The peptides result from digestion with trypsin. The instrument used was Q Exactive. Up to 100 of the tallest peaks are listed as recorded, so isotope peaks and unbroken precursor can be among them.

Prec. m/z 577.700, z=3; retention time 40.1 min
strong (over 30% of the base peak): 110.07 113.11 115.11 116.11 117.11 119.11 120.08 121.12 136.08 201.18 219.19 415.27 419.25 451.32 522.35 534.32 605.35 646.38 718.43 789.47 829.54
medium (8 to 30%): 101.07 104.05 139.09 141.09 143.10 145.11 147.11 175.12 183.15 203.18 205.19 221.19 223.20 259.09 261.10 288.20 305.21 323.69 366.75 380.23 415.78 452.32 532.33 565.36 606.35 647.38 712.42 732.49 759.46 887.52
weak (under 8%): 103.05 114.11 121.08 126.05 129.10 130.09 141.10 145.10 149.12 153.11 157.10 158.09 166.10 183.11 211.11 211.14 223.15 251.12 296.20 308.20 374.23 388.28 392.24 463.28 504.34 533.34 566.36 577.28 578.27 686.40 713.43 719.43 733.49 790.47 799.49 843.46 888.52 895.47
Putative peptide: [iTRAQ8plex]-SAAAIALPPIAK[iTRAQ8plex]
Reliability: high, 90%
Chemical formula: C66[13C]14H139N19[15N]2O20
Monoisotopic mass: 1730.0916 Da
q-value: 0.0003
Stretches of unproven order: P9-I10
Fragment matches: reporter at 113.11, reporter at 114.11, reporter at 115.11, reporter at 116.11, reporter at 117.11, reporter at 119.11, reporter at 121.12, tag ion at 305.21, internal LPP at 308.20, y4^2 at 366.75, b1 at 392.24, y5^2 at 415.27, y5^2 isotope at 415.78, y1 at 451.32, y1 isotope at 452.32, b2 at 463.28, y2-H2O at 504.34, y2 at 522.35, b3 at 534.32, b4 at 605.35, b4 isotope at 606.35, b5 at 718.43, b5 isotope at 719.43, y4 at 732.49, y4 isotope at 733.49, b6 at 789.47, b6 isotope at 790.47, y5 at 829.54